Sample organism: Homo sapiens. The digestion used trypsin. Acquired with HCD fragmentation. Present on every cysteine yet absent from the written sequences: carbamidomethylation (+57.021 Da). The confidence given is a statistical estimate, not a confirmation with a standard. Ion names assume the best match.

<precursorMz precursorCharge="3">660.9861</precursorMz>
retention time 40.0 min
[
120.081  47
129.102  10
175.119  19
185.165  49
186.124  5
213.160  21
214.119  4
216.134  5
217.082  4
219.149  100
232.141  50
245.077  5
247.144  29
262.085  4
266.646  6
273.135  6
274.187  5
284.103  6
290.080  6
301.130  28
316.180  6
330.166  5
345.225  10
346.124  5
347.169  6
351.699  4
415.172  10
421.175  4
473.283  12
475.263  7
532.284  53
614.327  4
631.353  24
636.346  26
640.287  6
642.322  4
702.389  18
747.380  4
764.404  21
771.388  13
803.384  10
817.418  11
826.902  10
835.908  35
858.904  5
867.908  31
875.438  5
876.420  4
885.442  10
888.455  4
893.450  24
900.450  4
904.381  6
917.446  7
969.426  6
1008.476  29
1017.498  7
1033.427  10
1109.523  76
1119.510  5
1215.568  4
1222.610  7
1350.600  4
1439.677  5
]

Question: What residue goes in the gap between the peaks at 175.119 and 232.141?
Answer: Gap 57.022: glycine (G), residue mass 57.021.

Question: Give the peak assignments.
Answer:
* 175.119 = y1+ +R
* 232.141 = y2+ +G
* 347.169 = y3+ +D
* 475.263 = y4+ +K
* 532.284 = y5+ +G
* 266.646 = y5++
* 631.353 = y6+ +V
* 316.180 = y6++
* 702.389 = y7+ +A
* 351.699 = y7++
* 817.418 = y8+ +D
* 803.384 = y15++
* 867.908 = y16++ +E
* 917.446 = y17++ +V
* 247.144 = b2+ +FV
* 888.455 = b8+
* 1017.498 = b9+ +E
* 640.287 = b11++ +M[Oxidation]D
* 1350.600 = b12+ +A
* 614.327 = y6-NH3+
* 900.450 = y9-CH4SO+
* 771.388 = y15-CH4SO++
* 835.908 = y16-CH4SO++
* 858.904 = y16-H2O++
* 885.442 = y17-CH4SO++
* 1215.568 = b11-CH4SO+
* 219.149 = a2+
* 186.124 = internal GK
* 120.081 = F immonium

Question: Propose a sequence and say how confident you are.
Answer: FVEGAREVEM[Oxidation]DAVGKDGR (0.99)